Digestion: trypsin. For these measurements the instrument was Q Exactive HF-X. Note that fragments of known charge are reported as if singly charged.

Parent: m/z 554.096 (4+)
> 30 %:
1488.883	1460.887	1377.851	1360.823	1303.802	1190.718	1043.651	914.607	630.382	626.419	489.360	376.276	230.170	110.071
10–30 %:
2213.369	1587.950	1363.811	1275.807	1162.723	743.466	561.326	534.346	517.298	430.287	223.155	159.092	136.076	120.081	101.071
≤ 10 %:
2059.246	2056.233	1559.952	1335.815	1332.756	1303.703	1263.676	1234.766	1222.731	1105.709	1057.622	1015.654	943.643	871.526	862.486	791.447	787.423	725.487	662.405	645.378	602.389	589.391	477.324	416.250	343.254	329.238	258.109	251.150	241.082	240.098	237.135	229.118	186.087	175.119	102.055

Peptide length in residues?
13 residues long.

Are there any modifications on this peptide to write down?
Yes. On the peptide: a TMT 6/10/11-plex tag on the N-terminus, a TMT 6/10/11-plex tag on K3 and a TMT 6/10/11-plex tag on K13.

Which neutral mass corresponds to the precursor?
Taking the proton mass 1.00728 off the m/z and then multiplying by 4 gives 2212.355 Da.

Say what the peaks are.
y(1) +K[TMT6plex] = 376.276 | y(2) +L = 489.360 | y(3) +H = 626.419 | y(4) +V = 725.487 | b(1) +[TMT6plex]-V = 329.238 | b(4) +LK[TMT6plex]D = 914.607 | b(5) +E = 1043.651 | b(6) +F = 1190.718 | b(7) +L = 1303.802 | b(8) +G = 1360.823 | b(9) +Q = 1488.883 | b(10) +V = 1587.950 | a(5) = 1015.654 | a(6) = 1162.723 | a(7) = 1275.807 | a(9) = 1460.887 | a(10) = 1559.952 | precursor = 2213.369 | int GQ = 186.087 | int HL-CO = 223.155 | int VH = 237.135 | int HL = 251.150 | Imm-Q = 101.071 | Imm-E = 102.055 | Imm-H = 110.071 | Imm-F = 120.081 | tag ion = 230.170

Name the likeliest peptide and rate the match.
1) [TMT6plex]-VLK[TMT6plex]DEFLGQVHLK[TMT6plex], 99%

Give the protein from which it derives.
Calpain-5 (CAPN5, O15484), residues 586 to 598.

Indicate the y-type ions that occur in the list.
y1, y2, y3 and y4.

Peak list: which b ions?
b1, b4, b5, b6, b7, b8, b9 and b10.